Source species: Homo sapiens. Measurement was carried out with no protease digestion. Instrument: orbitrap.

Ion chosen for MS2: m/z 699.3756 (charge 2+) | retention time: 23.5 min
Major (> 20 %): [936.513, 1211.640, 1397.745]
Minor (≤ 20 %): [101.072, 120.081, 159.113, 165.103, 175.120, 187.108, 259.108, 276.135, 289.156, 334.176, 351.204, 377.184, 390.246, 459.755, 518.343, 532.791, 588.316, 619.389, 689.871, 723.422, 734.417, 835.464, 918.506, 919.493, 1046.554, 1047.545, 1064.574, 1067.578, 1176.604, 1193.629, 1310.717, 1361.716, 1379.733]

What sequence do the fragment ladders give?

Charge 2+ and m/z 699.3756 put the neutral mass of the precursor at 1396.737 Da.

Here is the y series, read from the C-terminus and starting from water plus a proton (19.018):
y1 175.120: +156.102 = R
y3 390.246: +215.126 = a mass that would fit K + S
y4 518.343: +128.097 = K
y5 619.389: +101.046 = T
y6 734.417: +115.028 = D
y7 835.464: +101.047 = T
y8 936.513: +101.049 = T
y9 1064.574: +128.061 = Q
y10 1211.640: +147.066 = F
y11 1310.717: +99.077 = V
MH+ - last y ion: 87.03 = S

b series (read from the N-terminus; start 1.007, a proton):
b2 187.108: +186.101 = a mass that would fit S + V
b3 334.176: +147.068 = F

The steps fix SVFQTTDTK(215.126 Da)R, where a mass stands for residues that they leave open.

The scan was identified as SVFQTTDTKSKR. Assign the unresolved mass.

215.126: SK, 215.127 by calculation
Its calculated mass is 1396.731 Da, and the precursor gives 1396.737.

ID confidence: near certain
Fragment assignments:
| m/z | ion |
|---|---|
| 101.07 | imm Q |
| 120.08 | imm F |
| 159.11 | a2 |
| 175.12 | y1 |
| 187.11 | b2 |
| 276.14 | int FQ |
| 334.18 | b3 |
| 377.18 | int FQT |
| 390.25 | y3 |
| 459.76 | y8-H2O++ |
| 518.34 | y4 |
| 532.79 | y9++ |
| 619.39 | y5 |
| 734.42 | y6 |
| 835.46 | y7 |
| 918.51 | y8-H2O |
| 919.49 | y8-NH3 |
| 936.51 | y8 |
| 1046.55 | y9-H2O |
| 1047.55 | y9-NH3 |
| 1064.57 | y9 |
| 1193.63 | y10-H2O |
| 1211.64 | y10 |
| 1310.72 | y11 |
| 1397.75 | precursor |